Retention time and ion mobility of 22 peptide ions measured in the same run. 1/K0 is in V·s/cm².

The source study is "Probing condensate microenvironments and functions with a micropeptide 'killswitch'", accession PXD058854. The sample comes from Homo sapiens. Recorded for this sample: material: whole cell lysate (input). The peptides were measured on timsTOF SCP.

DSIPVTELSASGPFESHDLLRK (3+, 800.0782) RT 42.1 min; 1/K0 = 0.968
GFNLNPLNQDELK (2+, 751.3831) RT 42.2 min; 1/K0 = 1.030
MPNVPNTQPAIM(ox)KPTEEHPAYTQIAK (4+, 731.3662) RT 29.7 min; 1/K0 = 0.997
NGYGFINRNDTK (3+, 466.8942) RT 20.1 min; 1/K0 = 0.742
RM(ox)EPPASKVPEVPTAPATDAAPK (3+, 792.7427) RT 25.3 min; 1/K0 = 0.952
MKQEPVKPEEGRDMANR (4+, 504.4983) RT 13.0 min; 1/K0 = 0.799
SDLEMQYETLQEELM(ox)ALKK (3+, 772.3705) RT 50.7 min; 1/K0 = 0.970
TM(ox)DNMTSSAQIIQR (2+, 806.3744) RT 24.8 min; 1/K0 = 1.039
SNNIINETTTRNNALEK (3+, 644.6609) RT 24.1 min; 1/K0 = 0.862
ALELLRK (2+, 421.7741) RT 22.1 min; 1/K0 = 0.780
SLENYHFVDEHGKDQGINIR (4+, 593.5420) RT 29.2 min; 1/K0 = 0.892
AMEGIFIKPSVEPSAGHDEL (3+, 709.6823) RT 41.5 min; 1/K0 = 0.892
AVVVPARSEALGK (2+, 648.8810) RT 21.3 min; 1/K0 = 0.983
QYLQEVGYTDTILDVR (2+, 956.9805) RT 45.6 min; 1/K0 = 1.162
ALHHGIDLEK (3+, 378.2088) RT 15.6 min; 1/K0 = 0.734
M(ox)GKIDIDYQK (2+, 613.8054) RT 19.0 min; 1/K0 = 0.917
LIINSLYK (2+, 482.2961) RT 36.0 min; 1/K0 = 0.827
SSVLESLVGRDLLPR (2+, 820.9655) RT 49.5 min; 1/K0 = 1.124
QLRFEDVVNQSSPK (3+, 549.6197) RT 30.4 min; 1/K0 = 0.831
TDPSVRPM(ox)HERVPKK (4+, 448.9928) RT 11.1 min; 1/K0 = 0.746
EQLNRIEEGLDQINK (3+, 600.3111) RT 33.4 min; 1/K0 = 0.821
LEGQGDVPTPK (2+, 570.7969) RT 18.6 min; 1/K0 = 0.890